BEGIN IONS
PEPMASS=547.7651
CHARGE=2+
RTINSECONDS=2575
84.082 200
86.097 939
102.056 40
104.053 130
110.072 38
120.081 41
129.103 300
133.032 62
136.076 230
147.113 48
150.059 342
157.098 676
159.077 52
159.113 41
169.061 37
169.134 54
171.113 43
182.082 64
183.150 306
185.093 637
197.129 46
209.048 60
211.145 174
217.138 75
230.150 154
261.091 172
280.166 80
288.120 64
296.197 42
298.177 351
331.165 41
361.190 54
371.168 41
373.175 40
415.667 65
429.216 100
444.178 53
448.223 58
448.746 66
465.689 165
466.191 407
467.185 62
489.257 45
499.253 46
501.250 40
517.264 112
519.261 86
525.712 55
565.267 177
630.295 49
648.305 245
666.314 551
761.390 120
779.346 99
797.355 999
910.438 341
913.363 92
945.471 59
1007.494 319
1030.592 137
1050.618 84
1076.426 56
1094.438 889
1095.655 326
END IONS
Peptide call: SPIMTKSAEM - firm
Modified residues: none
Molecular formula: C45H79N11O16S2
Mass error: +0.8 ppm
Explained intensity: 63%
Taxon: Homo sapiens
Precursor neutral mass: 1093.516 Da
Order not shown by the fragments: K6-E9
Peak annotations:
84.082 → Imm-K-NH3
86.097 → Imm-L/I
102.056 → Imm-E
104.053 → Imm-M
150.059 → y(1)
157.098 → a(2)
159.077 → int. SA
183.150 → int. PI-CO
185.093 → b(2)
211.145 → int. PI
230.150 → int. TK
261.091 → y(2)-H2O
280.166 → b(3)-H2O
288.120 → int. SAE
298.177 → b(3)
361.190 → int. MTK
429.216 → b(4)
448.223 → int. MTKS
565.267 → y(5)
648.305 → y(6)-H2O
666.314 → y(6)
779.346 → y(7)-H2O
797.355 → y(7)
910.438 → y(8)
945.471 → b(9)
1007.494 → y(9)

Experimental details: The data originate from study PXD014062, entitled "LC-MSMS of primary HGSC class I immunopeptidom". Material from Homo sapiens was analysed. The sample: material: ovarian tumor tissue; clinical group: high-grade serous ovarian carcinoma; extract: MHC class I immunoprecipitated peptides (W6/32). Protease treatment was omitted before the peptides were measured. Instrument for these spectra: Q Exactive HF.